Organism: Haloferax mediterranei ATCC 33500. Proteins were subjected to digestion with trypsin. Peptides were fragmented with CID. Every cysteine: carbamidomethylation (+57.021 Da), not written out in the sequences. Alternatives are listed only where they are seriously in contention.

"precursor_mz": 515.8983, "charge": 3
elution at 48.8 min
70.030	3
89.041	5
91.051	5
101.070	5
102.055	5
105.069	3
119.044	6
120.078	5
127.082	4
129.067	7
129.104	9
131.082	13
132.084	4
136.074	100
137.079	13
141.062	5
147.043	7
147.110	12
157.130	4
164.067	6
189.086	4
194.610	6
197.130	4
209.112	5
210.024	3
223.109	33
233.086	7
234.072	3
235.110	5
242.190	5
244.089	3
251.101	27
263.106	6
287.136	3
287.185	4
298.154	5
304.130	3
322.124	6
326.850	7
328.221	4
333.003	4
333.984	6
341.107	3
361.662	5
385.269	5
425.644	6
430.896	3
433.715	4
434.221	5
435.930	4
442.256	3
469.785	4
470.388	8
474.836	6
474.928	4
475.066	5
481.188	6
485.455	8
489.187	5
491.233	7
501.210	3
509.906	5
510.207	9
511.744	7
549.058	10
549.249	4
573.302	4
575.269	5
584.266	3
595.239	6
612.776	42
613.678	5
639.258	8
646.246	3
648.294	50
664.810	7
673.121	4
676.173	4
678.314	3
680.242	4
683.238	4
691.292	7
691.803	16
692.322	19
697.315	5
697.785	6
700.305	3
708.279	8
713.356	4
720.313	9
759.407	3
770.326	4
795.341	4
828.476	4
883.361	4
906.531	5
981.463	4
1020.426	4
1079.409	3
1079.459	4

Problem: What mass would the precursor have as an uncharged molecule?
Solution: 1544.673 Da, from (m/z − 1.00728) × 3.

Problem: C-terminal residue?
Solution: Lysine [K].

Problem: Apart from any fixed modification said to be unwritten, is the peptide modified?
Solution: No.

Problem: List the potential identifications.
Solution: YSAGADDFEKWEK
Assignment confidence: very strong, 99%

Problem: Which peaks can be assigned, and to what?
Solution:
* 101.070 = AG-CO internal
* 102.055 = immonium E
* 120.078 = immonium F
* 129.067 = AG internal
* 136.074 = immonium Y
* 137.079 = immonium Y M+1
* 147.110 = y1
* 223.109 = a2
* 233.086 = b2-H2O
* 244.089 = GAD internal
* 251.101 = b2
* 304.130 = b3-H2O
* 433.715 = y6++
* 491.233 = y7++
* 573.302 = y4-NH3
* 584.266 = y9++
* 612.776 = y10++
* 648.294 = y11++
* 680.242 = b7
* 691.292 = b12-H2O++
* 691.803 = y12++
* 981.463 = y7
* 1079.459 = y8-NH3

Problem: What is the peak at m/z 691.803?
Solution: What appears at m/z 691.803 is y12++, namely the last 12 residues (SAGADDFEKWEK), charge 2+.

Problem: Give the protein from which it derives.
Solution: Small ribosomal subunit protein uS8 (rps8P, I3R7P4), residues 79 to 91.

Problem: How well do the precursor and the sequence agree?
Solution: By calculation the m/z is 515.9001, which means an error of -3.4 ppm.